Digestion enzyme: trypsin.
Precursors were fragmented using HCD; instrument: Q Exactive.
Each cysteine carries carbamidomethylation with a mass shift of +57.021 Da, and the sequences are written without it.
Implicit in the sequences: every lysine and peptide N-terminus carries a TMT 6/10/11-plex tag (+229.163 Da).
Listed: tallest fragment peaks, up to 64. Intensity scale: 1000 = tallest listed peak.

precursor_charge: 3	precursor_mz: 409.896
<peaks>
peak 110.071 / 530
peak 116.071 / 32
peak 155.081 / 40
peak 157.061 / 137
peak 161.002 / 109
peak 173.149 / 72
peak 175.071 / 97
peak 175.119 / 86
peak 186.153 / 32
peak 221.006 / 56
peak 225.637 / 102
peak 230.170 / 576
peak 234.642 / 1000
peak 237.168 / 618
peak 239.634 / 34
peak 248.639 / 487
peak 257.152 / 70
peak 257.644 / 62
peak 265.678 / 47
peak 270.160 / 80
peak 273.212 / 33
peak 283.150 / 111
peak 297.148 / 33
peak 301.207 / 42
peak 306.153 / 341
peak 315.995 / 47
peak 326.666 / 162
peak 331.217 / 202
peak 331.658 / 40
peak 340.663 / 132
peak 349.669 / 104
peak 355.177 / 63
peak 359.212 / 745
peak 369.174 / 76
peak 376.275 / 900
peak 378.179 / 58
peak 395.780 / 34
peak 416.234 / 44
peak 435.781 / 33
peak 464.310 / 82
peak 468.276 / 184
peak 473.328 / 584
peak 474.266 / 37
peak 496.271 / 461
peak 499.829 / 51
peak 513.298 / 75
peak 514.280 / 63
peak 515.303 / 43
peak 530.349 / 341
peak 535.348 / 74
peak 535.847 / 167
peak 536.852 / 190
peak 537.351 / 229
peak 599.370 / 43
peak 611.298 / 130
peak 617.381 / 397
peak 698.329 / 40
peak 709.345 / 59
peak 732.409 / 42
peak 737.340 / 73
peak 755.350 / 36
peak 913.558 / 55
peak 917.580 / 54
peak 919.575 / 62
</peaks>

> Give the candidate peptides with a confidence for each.
EHN[Deamidated]SGPK (confidence 99%)

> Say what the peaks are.
110.071 (H immonium); 155.081 (internal GP); 230.170 (tag ion); 237.168 (y2++); 239.634 (b2-H2O++); 248.639 (b2++); 265.678 (y3++); 297.148 (b3-H2O++); 306.153 (b3++); 331.217 (a1+); 340.663 (b4-H2O++); 349.669 (b4++); 359.212 (b1+); 369.174 (b5-H2O++); 376.275 (y1+); 378.179 (b5++); 468.276 (a2+); 473.328 (y2+); 496.271 (b2+); 530.349 (y3+); 599.370 (y4-H2O+); 611.298 (b3+); 617.381 (y4+); 698.329 (b4+); 732.409 (y5+); 737.340 (b5-H2O+); 755.350 (b5+)

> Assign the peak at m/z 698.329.
Peak at m/z 698.329, assigned b4+: the first 4 residues (EHNS), charge 1+.

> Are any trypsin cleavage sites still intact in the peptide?
Zero missed sites.